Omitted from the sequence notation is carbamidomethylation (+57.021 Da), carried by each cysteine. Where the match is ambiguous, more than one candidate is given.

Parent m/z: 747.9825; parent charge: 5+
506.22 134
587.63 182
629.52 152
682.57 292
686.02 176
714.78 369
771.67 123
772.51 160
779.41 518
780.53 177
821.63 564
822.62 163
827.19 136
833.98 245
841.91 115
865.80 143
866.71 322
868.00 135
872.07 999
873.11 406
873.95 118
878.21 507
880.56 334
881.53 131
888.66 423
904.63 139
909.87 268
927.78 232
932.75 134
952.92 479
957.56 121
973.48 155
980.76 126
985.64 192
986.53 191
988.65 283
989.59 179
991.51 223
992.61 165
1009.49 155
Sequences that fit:
#1 LDRENISEYHLTAVIVDKDTGENLETPSSFTIK at M+1 (moderate, 80%)
#2 LDRENISEYHLTAVIVDKDTGEN(+0.98)LETPSSFTIK (very weak, 5%)
Deamidation and a 13C precursor both add about 1 Da.
Protein match: Cadherin-5 (CDH5, P33151)
Residues: 108-140
Measured neutral mass: 3734.876 Da (M+1 peak)
Interpreted peaks, taking the likeliest candidate:
| m/z | ion |
|---|---|
| 629.52 | b10(2+) |
| 682.57 | y6 |
| 686.02 | b11(2+) |
| 779.41 | y7 |
| 780.53 | y7+i |
| 821.63 | b14(2+) |
| 872.07 | b23(3+) |
| 878.21 | b15(2+) |
| 880.56 | y8 |
| 881.53 | y8+i |
| 927.78 | b16(2+) |
| 952.92 | b25(3+) |
| 957.56 | b8 |
| 1009.49 | y9 |

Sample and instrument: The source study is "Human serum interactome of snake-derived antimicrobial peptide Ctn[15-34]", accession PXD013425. The sample was sourced from Homo sapiens. Protein digestion was performed with trypsin. Acquisition details: instrument LTQ Orbitrap Velos, fragmentation CID. The fragment scans are low resolution (about ±0.5 m/z).